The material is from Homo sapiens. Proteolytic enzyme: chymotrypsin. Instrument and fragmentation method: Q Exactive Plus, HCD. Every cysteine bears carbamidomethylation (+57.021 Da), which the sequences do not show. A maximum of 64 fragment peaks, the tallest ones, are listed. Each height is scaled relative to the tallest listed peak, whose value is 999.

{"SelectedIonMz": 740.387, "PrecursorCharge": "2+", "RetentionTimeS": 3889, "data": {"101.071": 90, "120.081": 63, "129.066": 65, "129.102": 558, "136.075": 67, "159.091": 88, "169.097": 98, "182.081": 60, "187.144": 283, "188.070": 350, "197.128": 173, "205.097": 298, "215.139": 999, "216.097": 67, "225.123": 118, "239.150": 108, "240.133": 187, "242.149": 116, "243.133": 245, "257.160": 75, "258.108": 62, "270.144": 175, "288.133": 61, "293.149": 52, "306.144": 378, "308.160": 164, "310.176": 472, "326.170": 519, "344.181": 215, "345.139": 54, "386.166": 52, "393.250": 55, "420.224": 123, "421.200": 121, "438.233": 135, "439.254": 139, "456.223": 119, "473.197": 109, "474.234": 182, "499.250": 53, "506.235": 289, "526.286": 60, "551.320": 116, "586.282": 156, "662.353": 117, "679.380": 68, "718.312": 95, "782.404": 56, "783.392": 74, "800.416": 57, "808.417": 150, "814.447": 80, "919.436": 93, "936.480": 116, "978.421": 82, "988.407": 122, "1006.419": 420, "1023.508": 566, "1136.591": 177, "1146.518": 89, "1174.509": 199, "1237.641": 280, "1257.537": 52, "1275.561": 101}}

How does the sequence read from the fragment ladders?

With m/z 740.387 and charge 2+, the precursor has a neutral mass of 1478.759 Da.

y ladder (C-terminus first), start = water + proton (19.018):
y1 182.081: +163.063 = Y
y2 310.176: +128.095 = K
y3 438.233: +128.057 = Q
y4 551.320: +113.087 = L/I
y5 679.380: +128.060 = Q
y6 808.417: +129.037 = E
y7 936.480: +128.063 = Q
y8 1023.508: +87.028 = S
y9 1136.591: +113.083 = L/I
y10 1237.641: +101.050 = T
Remaining mass between the last y ion and MH+: 242.13 = a gap, perhaps E + L/I, or K + N

b ladder from the N-terminus, baseline proton = 1.007:
b2 243.133: +242.126 = a gap, perhaps E + L/I, or K + N
b3 344.181: +101.048 = T

Combined: <242.126>TLSQEQLQKY. These steps give only the mass of each gap. Any L could be I.

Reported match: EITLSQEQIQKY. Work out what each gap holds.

242.126 Da is EI, whose residues add up to 242.127.
Its calculated mass is 1478.762 Da, and the precursor gives 1478.759.

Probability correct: 0.99
What each peak is:
101.071: Imm-Q
136.075: Imm-Y
182.081: y_1
215.139: a_2
216.097: internal SQ
225.123: b_2-H2O
242.149: internal QI
243.133: b_2
257.160: internal QK
258.108: internal QE
293.149: y_2-NH3
310.176: y_2
326.170: b_3-H2O
344.181: b_3
345.139: internal SQE
386.166: internal QEQ
420.224: y_3-H2O
438.233: y_3
439.254: b_4-H2O
473.197: internal SQEQ
499.250: internal QEQI
526.286: b_5-H2O
551.320: y_4
662.353: y_5-NH3
679.380: y_5
783.392: b_7-H2O
808.417: y_6
936.480: y_7
1023.508: y_8
1136.591: y_9
1237.641: y_10